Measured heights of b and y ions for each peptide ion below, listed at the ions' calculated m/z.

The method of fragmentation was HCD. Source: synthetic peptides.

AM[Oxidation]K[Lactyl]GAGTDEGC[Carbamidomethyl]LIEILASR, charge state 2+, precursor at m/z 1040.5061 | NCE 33
```text
175.119 304 <y1>
219.080 241 <b2>
262.151 388 <y2>
333.188 700 <y3>
419.196 398 <b3>
446.272 999 <y4>
476.217 298 <b4>
547.254 168 <b5>
559.356 576 <y5>
604.276 46 <b6>
688.399 910 <y6>
801.483 434 <y7>
914.567 322 <y8>
949.393 32 <b9>
1131.619 205 <y10>
1533.758 358 <y14>
1661.816 417 <y16>
```

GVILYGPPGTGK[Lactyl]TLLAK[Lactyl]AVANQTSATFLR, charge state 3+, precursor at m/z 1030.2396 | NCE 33
```text
157.097 122 <b2>
175.119 295 <y1>
270.181 950 <b3>
288.203 125 <y2>
383.265 351 <b4>
435.271 153 <y3>
536.319 210 <y4>
546.329 113 <b5>
603.350 132 <b6>
607.356 223 <y5>
694.388 324 <y6>
700.403 53 <b7>
795.436 453 <y7>
797.456 63 <b8>
854.477 60 <b9>
923.495 247 <y8>
1037.537 889 <y9>
1108.575 999 <y10>
1207.643 562 <y11>
1243.684 317 <y23^2>
1272.195 90 <y24^2>
1278.680 703 <y12>
1313.710 118 <b13>
1478.796 293 <y13>
1539.878 134 <b15>
1549.833 264 <y14>
1610.915 116 <b16>
1662.917 113 <y15>
1877.049 76 <y17>
```

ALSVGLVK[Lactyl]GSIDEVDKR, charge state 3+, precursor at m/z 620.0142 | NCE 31
```text
152.111 13 <y2^2>
175.119 533 <y1>
185.128 999 <b2>
209.624 2 <y3^2>
272.160 450 <b3>
303.214 770 <y2>
323.680 17 <y5^2>
371.229 77 <b4>
381.193 67 <y6^2>
418.241 91 <y3>
428.250 59 <b5>
437.735 45 <y7^2>
481.251 15 <y8^2>
509.762 124 <y9^2>
517.309 85 <y4>
609.820 570 <y10^2>
646.352 212 <y5>
659.354 591 <y11^2>
715.896 156 <y12^2>
744.407 967 <y13^2>
761.379 263 <y6>
793.941 218 <y14^2>
837.457 734 <y15^2>
842.462 81 <b16^2>
874.463 142 <y7>
961.495 137 <y8>
1018.516 950 <y9>
1218.632 454 <y10>
1317.701 147 <y11>
1430.785 3 <y12>
1487.806 33 <y13>
```

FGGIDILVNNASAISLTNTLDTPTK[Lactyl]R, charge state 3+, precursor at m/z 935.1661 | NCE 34
```text
175.119 398 <y1>
205.097 56 <b2>
262.119 139 <b3>
375.203 89 <b4>
375.235 34 <y2>
490.230 311 <b5>
573.336 706 <y4>
603.314 189 <b6>
674.383 999 <y5>
716.398 179 <b7>
789.410 750 <y6>
815.466 131 <b8>
902.494 423 <y7>
929.509 37 <b9>
1003.542 327 <y8>
1114.589 66 <b11>
1117.585 528 <y9>
1201.621 197 <b12>
1218.632 439 <y10>
1272.658 97 <b13>
1331.717 145 <y11>
1418.749 263 <y12>
1531.833 46 <y13>
1689.902 43 <y15>
```

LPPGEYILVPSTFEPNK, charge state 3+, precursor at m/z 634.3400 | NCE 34
```text
147.113 87 <y1>
211.144 57 <b2>
244.129 44 <y4^2>
261.156 89 <y2>
358.208 854 <y3>
460.230 341 <y8^2>
487.251 84 <y4>
494.261 48 <b5>
657.324 559 <b6>
735.367 187 <y6>
770.408 999 <b7>
822.399 394 <y7>
883.492 512 <b8>
919.452 900 <y8>
982.561 122 <b9>
1018.520 56 <y9>
```

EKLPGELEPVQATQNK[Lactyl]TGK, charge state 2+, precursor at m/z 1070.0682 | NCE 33
```text
147.113 88 <y1>
204.134 98 <y2>
258.145 211 <b2>
305.182 176 <y3>
371.229 525 <b3>
497.266 32 <b9^2>
505.298 118 <y4>
619.341 165 <y5>
622.336 39 <y11^2>
654.346 78 <b6>
747.400 137 <y6>
767.430 88 <b7>
848.447 233 <y7>
884.957 335 <y16^2>
896.472 146 <b8>
919.484 246 <y8>
941.499 70 <y17^2>
1047.543 175 <y9>
1092.594 35 <b10>
1146.611 63 <y10>
1243.664 999 <y11>
1291.689 22 <b12>
1372.707 248 <y12>
1485.791 130 <y13>
1671.855 41 <y15>
1768.908 242 <y16>
```

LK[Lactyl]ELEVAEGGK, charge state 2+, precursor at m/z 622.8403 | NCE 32
```text
147.113 46 <y1>
204.134 59 <y2>
261.156 231 <y3>
314.207 615 <b2>
390.198 191 <y4>
392.726 3 <b6^2>
428.245 4 <b7^2>
443.250 389 <b3>
461.235 270 <y5>
466.240 1 <y9^2>
556.334 37 <b4>
560.304 210 <y6>
566.298 153 <y10^2>
685.377 24 <b5>
689.346 274 <y7>
802.430 435 <y8>
855.482 13 <b7>
931.473 999 <y9>
984.525 5 <b8>
1131.589 131 <y10>
```

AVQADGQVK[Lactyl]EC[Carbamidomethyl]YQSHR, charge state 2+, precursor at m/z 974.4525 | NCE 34
```text
171.113 538 <b2>
175.119 692 <y1>
299.171 999 <b3>
312.178 434 <y2>
370.208 217 <b4>
399.210 604 <y3>
485.235 130 <b5>
527.268 483 <y4>
542.257 151 <b6>
670.315 170 <b7>
690.332 336 <y5>
769.384 162 <b8>
818.867 110 <b14^2>
938.934 136 <y15^2>
1463.670 198 <y11>
1636.727 735 <b14>
```

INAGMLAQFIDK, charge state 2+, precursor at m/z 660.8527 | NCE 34
```text
147.113 186 <y1>
228.134 999 <b2>
262.140 395 <y2>
299.171 193 <b3>
356.193 75 <b4>
375.224 229 <y3>
487.233 101 <b5>
522.292 500 <y4>
600.317 19 <b6>
650.351 263 <y5>
721.388 841 <y6>
834.472 874 <y7>
965.512 294 <y8>
1022.534 772 <y9>
1093.571 784 <y10>
1207.614 304 <y11>
```

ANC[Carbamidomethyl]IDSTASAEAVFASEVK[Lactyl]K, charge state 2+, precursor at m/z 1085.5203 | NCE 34
```text
147.113 341 <y1>
186.087 486 <b2>
347.229 999 <y2>
446.297 497 <y3>
662.372 544 <y5>
880.477 601 <y7>
979.546 314 <y8>
1179.626 387 <y10>
1337.695 416 <y12>
1711.839 353 <y16>
```

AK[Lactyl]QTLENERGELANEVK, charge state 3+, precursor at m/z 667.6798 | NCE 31
```text
147.113 286 <y1>
246.181 290 <y2>
272.160 774 <b2>
375.224 48 <y3>
400.219 127 <b3>
430.230 15 <y8^2>
489.267 45 <y4>
501.267 54 <b4>
508.280 27 <y9^2>
560.304 44 <y5>
572.801 14 <y10^2>
614.351 10 <b5>
629.823 79 <y11^2>
664.826 11 <b11^2>
673.388 41 <y6>
694.344 126 <y12^2>
750.886 209 <y13^2>
756.886 1 <b13^2>
801.410 577 <y14^2>
813.908 2 <b14^2>
857.436 323 <b7>
859.452 20 <y8>
865.439 999 <y15^2>
878.429 2 <b15^2>
965.497 19 <y16^2>
986.479 2 <b8>
1015.553 11 <y9>
1144.596 5 <y10>
1199.601 12 <b10>
1258.639 21 <y11>
1328.644 1 <b11>
1387.681 10 <y12>
1500.765 4 <y13>
```

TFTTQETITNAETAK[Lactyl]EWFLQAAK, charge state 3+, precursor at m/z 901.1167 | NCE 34
```text
145.097 45 <y3^2>
147.113 410 <y1>
218.150 373 <y2>
249.123 455 <b2>
289.187 647 <y3>
350.171 150 <b3>
417.246 522 <y4>
451.219 32 <b4>
530.330 592 <y5>
579.277 76 <b5>
596.822 87 <y9^2>
677.398 715 <y6>
708.320 200 <b6>
809.368 146 <b7>
863.477 999 <y7>
922.452 116 <b8>
992.520 929 <y8>
1023.499 60 <b9>
1137.542 31 <b10>
1176.589 24 <y20^2>
1192.636 562 <y9>
1208.579 170 <b11>
1263.673 334 <y10>
1337.622 43 <b12>
1364.721 359 <y11>
1438.670 29 <b13>
1493.763 127 <y12>
1509.707 46 <b14>
1564.801 27 <y13>
1678.844 21 <y14>
```

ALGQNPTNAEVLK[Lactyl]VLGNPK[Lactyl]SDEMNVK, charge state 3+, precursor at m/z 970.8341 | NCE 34
```text
147.113 204 <y1>
185.128 158 <b2>
242.150 99 <b3>
246.181 100 <y2>
360.224 167 <y3>
370.208 46 <b4>
484.251 187 <b5>
491.265 181 <y4>
560.271 437 <y9^2>
617.293 41 <y10^2>
620.307 195 <y5>
682.352 49 <b7>
704.875 52 <b13^2>
735.334 157 <y6>
796.395 111 <b8>
822.366 440 <y7>
867.432 141 <b9>
996.474 209 <b10>
1022.482 144 <y8>
1095.543 386 <b11>
1119.535 999 <y9>
1208.627 409 <b12>
1210.619 72 <b22^2>
1233.578 211 <y10>
1290.599 659 <y11>
1403.683 320 <y12>
1408.743 89 <b13>
1502.752 180 <y13>
```